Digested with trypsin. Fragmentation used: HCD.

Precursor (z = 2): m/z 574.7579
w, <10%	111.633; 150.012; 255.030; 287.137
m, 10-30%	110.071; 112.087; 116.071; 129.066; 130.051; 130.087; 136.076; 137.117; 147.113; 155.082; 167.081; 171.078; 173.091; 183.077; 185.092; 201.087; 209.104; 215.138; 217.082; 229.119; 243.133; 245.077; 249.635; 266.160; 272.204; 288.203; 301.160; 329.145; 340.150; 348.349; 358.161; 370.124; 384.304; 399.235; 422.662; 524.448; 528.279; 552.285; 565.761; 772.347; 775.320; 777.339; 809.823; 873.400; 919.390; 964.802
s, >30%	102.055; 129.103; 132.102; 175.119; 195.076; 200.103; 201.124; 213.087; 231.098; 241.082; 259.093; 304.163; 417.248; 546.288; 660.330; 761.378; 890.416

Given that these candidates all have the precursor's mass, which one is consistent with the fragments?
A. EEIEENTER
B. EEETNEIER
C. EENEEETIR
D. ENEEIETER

B

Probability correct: 99%
Labelled peaks:
  241.08 b2-H2O
  102.06 a1
  546.29 y4
  304.16 y2
  417.25 y3
  761.38 y6
  175.12 y1
  660.33 y5
  231.10 a2
  890.42 y7
  259.09 b2
  528.28 y4-H2O
  215.14 int(EI-CO)
  370.12 b3-H2O
  399.24 y3-H2O
  873.40 y7-NH3
  112.09 immonium R-NH3
  243.13 int(EI)
  287.14 y2-NH3